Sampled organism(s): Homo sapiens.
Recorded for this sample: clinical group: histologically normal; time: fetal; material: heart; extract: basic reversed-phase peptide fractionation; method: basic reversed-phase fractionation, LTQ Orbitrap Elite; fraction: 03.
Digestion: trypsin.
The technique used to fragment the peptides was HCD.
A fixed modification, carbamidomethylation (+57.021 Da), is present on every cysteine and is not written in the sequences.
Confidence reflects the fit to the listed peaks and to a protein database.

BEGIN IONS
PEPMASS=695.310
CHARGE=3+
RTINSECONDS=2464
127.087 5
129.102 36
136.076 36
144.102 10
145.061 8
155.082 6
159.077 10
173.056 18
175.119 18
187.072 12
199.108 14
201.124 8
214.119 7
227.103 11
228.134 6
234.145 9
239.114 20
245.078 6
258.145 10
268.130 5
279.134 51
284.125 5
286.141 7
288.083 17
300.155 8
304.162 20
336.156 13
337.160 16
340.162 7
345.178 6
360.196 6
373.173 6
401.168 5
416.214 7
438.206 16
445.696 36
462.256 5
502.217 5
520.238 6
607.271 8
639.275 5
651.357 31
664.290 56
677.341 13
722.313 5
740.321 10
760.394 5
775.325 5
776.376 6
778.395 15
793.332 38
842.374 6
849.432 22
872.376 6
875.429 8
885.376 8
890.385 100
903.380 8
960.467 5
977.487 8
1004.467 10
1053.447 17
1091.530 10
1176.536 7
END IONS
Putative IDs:
1. (carb)-EDITHTYKYPEGSSEER (0.99)
Mods: carbamylation on the N-terminus; Molecular formula: C88H130N24O35; Theoretical neutral mass: 2082.9130 Da; Explained intensity: 58%; Cleavages seen: 15 of 16; Protein: Protein-glutamine gamma-glutamyltransferase 2 (TGM2, P21980); Protein positions: 437-453; Species: Homo sapiens; Observed mass: 2082.908 Da; Residues the ladder does not order: S14-E15
What each peak is:
890.385  y8
664.290  y6
793.332  y7
445.696  y8^2
136.076  imm(Y)
304.162  y2
239.114  int TH
175.119  y1
173.056  b1
288.083  b2
1053.447  y9
199.108  int PE-28
187.072  int EG
227.103  int PE
159.077  int EG-28
740.321  b6
903.380  b7
607.271  y5
145.061  a1
885.376  b7-18
340.162  int THT
1176.536  b9-18
872.376  y8-18
373.173  a3
520.238  y4
722.313  b6-18
639.275  b5
401.168  b3
284.125  int PEG
775.325  y7-18
502.217  b4